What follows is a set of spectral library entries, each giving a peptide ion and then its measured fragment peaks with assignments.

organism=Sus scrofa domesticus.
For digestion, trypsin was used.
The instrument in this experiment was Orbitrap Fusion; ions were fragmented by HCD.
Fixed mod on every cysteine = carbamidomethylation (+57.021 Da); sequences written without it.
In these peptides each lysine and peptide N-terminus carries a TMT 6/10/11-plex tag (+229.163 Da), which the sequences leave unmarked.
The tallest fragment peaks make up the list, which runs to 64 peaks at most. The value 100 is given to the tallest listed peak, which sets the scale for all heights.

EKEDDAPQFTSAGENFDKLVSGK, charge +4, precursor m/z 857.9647
110.071, 8; 120.080, 9 F immonium; 173.149, 6; 173.492, 100; 175.118, 11; 176.160, 8;
206.481, 6; 230.170, 56 tag ion; 248.181, 15; 297.128, 6; 306.111, 7; 315.258, 7;
333.692, 24; 343.254, 14; 376.275, 14 y1; 390.713, 47; 423.262, 7 b3^2+; 433.258, 9;
433.297, 13 y2; 447.255, 13; 480.772, 18 b4^2+; 492.301, 8; 495.763, 8; 496.254, 15;
503.299, 7 y3-NH3; 504.769, 96; 504.808, 9; 520.329, 15 y3; 529.317, 13; 537.232, 6;
538.287, 51 b5^2+; 545.372, 32 y6^2+; 554.303, 11; 573.805, 7 b6^2+; 574.307, 10; 596.046, 7;
619.398, 7 y4; 640.510, 7; 647.404, 7; 672.364, 9; 672.865, 12; 675.329, 7;
686.361, 26 b8^2+; 722.330, 7; 759.894, 7 b9^2+; 776.467, 8; 788.420, 7; 795.472, 9;
810.415, 7 b10^2+; 826.483, 10; 826.973, 11; 853.955, 7; 854.211, 11; 914.869, 7;
956.039, 10 y14^2+; 1029.563, 7 y15^2+; 1030.567, 9; 1039.511, 8 b15^2+; 1075.567, 13 b5; 1091.567, 10;
1092.240, 25; 1092.910, 10; 1146.602, 9 b6; 1396.849, 7
Probability correct: 0.99